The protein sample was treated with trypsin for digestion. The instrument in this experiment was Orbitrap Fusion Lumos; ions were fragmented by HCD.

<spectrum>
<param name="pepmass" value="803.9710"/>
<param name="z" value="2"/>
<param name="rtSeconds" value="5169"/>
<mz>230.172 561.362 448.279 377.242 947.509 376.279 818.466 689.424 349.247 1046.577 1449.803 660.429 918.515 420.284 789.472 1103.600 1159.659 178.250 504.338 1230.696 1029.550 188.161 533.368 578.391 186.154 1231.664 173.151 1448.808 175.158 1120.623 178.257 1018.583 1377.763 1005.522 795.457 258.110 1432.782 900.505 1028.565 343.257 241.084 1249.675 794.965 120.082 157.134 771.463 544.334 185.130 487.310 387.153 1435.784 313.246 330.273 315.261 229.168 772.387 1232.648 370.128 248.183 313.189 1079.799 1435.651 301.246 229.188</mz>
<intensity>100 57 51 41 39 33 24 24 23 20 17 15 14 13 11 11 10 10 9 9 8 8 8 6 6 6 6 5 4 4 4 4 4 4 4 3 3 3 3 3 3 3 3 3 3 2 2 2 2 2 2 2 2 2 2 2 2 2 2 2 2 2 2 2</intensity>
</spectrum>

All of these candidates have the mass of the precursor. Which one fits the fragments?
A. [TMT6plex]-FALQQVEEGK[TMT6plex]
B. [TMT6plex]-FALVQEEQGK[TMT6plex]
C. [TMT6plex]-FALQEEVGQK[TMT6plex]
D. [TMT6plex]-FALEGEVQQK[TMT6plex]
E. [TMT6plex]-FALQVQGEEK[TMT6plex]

C, sequence [TMT6plex]-FALQEEVGQK[TMT6plex].

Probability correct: 0.99
Annotated peaks:
tag ion 230.172
b3 561.362
b2 448.279
b1 377.242
b6 947.509
y1 376.279
b5 818.466
b4 689.424
a1 349.247
b7 1046.577
y4 660.429
y6 918.515
a2 420.284
y5 789.472
b8 1103.600
y8 1159.659
y2 504.338
y9 1230.696
b7-17 1029.550
a3 533.368
b9 1231.664
a7 1018.583
parent-17^2 795.457
int. QE 258.110
y6-18 900.505
b7-18 1028.565
parent-18^2 794.965
F immonium 120.082
int. AL-28 157.134
y5-18 771.463
y3-17 544.334
int. AL 185.130
y2-17 487.310
int. QEE 387.153
int. ALQ 313.189